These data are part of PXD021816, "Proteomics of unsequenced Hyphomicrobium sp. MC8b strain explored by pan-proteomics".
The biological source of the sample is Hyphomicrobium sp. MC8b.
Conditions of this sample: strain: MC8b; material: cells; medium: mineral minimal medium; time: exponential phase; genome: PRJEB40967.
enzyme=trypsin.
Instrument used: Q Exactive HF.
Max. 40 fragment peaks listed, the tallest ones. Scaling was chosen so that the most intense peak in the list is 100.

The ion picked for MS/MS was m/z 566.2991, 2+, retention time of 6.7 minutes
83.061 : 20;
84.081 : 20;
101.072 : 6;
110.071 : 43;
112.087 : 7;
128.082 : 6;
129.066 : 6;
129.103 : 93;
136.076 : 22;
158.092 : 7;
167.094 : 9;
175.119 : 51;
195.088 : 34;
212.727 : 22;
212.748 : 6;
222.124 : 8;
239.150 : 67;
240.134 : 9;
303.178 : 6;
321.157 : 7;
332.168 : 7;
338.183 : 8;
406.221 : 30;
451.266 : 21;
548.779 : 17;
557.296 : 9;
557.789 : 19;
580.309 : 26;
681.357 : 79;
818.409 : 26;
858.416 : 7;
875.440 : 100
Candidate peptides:
1) QKGHTEIYR 0.75
2) QKGHTELYR 0.20
What each peak is, taking the likeliest candidate: 875.440: y7; 681.357: y5; 239.150: b2-H2O; 175.119: y1; 110.071: immonium H; 195.088: GH internal; 580.309: y4; 818.409: y6; 136.076: immonium Y; 451.266: y3; 84.081: immonium K-NH3; 557.789: precursor-NH3^2; 557.296: precursor-H2O^2; 167.094: GH-CO internal; 240.134: b2-NH3; 338.183: y2; 321.157: y2-NH3; 158.092: y1-NH3; 858.416: y7-NH3; 112.087: immonium R-NH3; 101.072: a1